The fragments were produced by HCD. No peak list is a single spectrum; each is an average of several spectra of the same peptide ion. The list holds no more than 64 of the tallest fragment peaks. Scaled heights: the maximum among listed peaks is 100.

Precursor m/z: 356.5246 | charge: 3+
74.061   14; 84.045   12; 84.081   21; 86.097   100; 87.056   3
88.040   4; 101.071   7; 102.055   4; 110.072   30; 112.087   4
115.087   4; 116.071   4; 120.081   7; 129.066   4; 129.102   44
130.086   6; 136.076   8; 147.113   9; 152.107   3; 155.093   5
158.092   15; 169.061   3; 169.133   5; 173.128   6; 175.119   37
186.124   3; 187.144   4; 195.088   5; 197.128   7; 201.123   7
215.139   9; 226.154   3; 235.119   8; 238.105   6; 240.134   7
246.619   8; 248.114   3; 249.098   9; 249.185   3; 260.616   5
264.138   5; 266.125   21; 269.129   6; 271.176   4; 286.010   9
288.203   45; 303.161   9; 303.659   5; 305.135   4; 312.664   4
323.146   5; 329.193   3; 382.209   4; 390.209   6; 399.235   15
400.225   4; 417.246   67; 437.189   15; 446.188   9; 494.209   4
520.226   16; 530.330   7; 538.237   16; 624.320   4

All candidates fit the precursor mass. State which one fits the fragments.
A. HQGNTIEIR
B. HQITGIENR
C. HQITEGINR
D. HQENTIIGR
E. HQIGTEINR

The peptide is HQGNTIEIR (A).

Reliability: confident
Peak assignments:
m/z 74.061: imm T
m/z 84.045: imm E-H2O
m/z 86.097: imm L/I
m/z 87.056: imm N
m/z 101.071: imm Q
m/z 102.055: imm E
m/z 110.072: imm H
m/z 112.087: imm R-NH3
m/z 158.092: y1-NH3
m/z 175.119: y1
m/z 187.144: internal TI-CO
m/z 197.128: internal TI-H2O
m/z 215.139: internal TI
m/z 248.114: b2-H2O
m/z 249.098: b2-NH3
m/z 260.616: b5-H2O 2+
m/z 266.125: b2
m/z 271.176: y2-NH3
m/z 288.203: y2
m/z 305.135: b3-H2O
m/z 323.146: b3
m/z 399.235: y3-H2O
m/z 417.246: y3
m/z 437.189: b4
m/z 520.226: b5-H2O
m/z 530.330: y4
m/z 538.237: b5